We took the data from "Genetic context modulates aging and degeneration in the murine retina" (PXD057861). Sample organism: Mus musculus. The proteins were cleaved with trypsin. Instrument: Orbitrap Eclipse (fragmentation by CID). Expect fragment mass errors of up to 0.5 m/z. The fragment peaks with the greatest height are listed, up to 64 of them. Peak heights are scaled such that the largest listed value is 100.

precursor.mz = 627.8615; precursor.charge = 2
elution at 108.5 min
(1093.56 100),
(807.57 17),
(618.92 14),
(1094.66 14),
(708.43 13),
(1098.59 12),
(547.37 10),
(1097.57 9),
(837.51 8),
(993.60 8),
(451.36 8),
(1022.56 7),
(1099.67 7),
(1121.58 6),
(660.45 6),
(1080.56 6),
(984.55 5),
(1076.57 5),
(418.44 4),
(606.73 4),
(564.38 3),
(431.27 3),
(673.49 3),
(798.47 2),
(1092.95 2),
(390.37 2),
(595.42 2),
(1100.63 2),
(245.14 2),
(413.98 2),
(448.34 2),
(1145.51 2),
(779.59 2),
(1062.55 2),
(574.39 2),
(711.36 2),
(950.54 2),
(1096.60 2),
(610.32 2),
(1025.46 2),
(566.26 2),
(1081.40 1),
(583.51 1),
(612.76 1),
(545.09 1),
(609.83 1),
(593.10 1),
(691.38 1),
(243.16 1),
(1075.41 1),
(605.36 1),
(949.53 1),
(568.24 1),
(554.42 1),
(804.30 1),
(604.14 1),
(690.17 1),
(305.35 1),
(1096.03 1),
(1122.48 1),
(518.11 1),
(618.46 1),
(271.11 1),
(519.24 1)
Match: (tmtpro)-LELFWSR
Confidence in the match: near certain
Modifications: a TMTpro tag on the N-terminus | Matched intensity: 29% | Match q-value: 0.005 | Termini: one end was not made by the enzyme
Marked peaks:
(1093.56 100) <?>,
(807.57 17) <b(4)>,
(618.92 14) <parent-H2O^2+>,
(1094.66 14) <?>,
(708.43 13) <y(5)>,
(1098.59 12) <?>,
(547.37 10) <b(2)>,
(1097.57 9) <?>,
(837.51 8) <y(6)>,
(993.60 8) <b(5)>,
(451.36 8) <?>,
(1022.56 7) <?>,
(1099.67 7) <?>,
(1121.58 6) <?>,
(660.45 6) <b(3)>,
(1080.56 6) <b(6)>,
(984.55 5) <?>,
(1076.57 5) <?>,
(418.44 4) <b(1)>,
(606.73 4) <?>,
(564.38 3) <?>,
(431.27 3) <y(3)-NH3>,
(673.49 3) <?>,
(798.47 2) <?>,
(1092.95 2) <?>,
(390.37 2) <a(1)>,
(595.42 2) <y(4)>,
(1100.63 2) <?>,
(245.14 2) <y(2)-NH3>,
(413.98 2) <?>,
(448.34 2) <?>,
(1145.51 2) <?>,
(779.59 2) <?>,
(1062.55 2) <?>,
(574.39 2) <?>,
(711.36 2) <?>,
(950.54 2) <?>,
(1096.60 2) <?>,
(610.32 2) <?>,
(1025.46 2) <?>,
(566.26 2) <?>,
(1081.40 1) <b(6) isotope>,
(583.51 1) <?>,
(612.76 1) <?>,
(545.09 1) <?>,
(609.83 1) <?>,
(593.10 1) <?>,
(691.38 1) <?>,
(243.16 1) <?>,
(1075.41 1) <?>,
(605.36 1) <?>,
(949.53 1) <?>,
(568.24 1) <?>,
(554.42 1) <?>,
(804.30 1) <?>,
(604.14 1) <?>,
(690.17 1) <?>,
(305.35 1) <?>,
(1096.03 1) <?>,
(1122.48 1) <?>,
(518.11 1) <?>,
(618.46 1) <?>,
(271.11 1) <?>,
(519.24 1) <?>